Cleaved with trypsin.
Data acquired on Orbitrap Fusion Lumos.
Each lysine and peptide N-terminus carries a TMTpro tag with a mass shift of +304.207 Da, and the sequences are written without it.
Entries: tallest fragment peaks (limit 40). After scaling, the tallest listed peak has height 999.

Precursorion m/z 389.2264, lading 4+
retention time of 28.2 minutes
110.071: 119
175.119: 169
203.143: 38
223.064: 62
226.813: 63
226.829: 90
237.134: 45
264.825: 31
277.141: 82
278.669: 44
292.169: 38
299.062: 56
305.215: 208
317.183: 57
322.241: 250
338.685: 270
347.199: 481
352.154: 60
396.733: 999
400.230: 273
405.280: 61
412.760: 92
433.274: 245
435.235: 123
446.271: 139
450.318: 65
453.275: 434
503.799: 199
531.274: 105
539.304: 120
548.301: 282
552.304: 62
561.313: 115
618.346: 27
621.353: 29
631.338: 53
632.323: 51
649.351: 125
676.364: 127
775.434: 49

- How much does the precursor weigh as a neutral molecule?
  From (m/z − 1.00728) × 4 we get 1552.876 Da.

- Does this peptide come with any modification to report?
  No.

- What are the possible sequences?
  QDTIVHRPQR
Reliability: 0.99

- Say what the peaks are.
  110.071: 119 [imm(H)]
175.119: 169 [y1]
203.143: 38 [n/a]
223.064: 62 [n/a]
226.813: 63 [n/a]
226.829: 90 [n/a]
237.134: 45 [internal VH]
264.825: 31 [y6 3+]
277.141: 82 [n/a]
278.669: 44 [y4 2+]
292.169: 38 [n/a]
299.062: 56 [n/a]
305.215: 208 [intact tag]
317.183: 57 [n/a]
322.241: 250 [n/a]
338.685: 270 [y5-NH3 2+]
347.199: 481 [y5 2+]
352.154: 60 [n/a]
396.733: 999 [y6 2+]
400.230: 273 [y3]
405.280: 61 [a1]
412.760: 92 [n/a]
433.274: 245 [b1]
435.235: 123 [n/a]
446.271: 139 [n/a]
450.318: 65 [n/a]
453.275: 434 [y7 2+]
503.799: 199 [y8 2+]
531.274: 105 [b2-NH3]
539.304: 120 [y4-NH3]
548.301: 282 [b2]
552.304: 62 [y9-H2O 2+]
561.313: 115 [y9 2+]
618.346: 27 [n/a]
621.353: 29 [a3]
631.338: 53 [b3-H2O]
632.323: 51 [b3-NH3]
649.351: 125 [b3]
676.364: 127 [y5-NH3]
775.434: 49 [y6-NH3]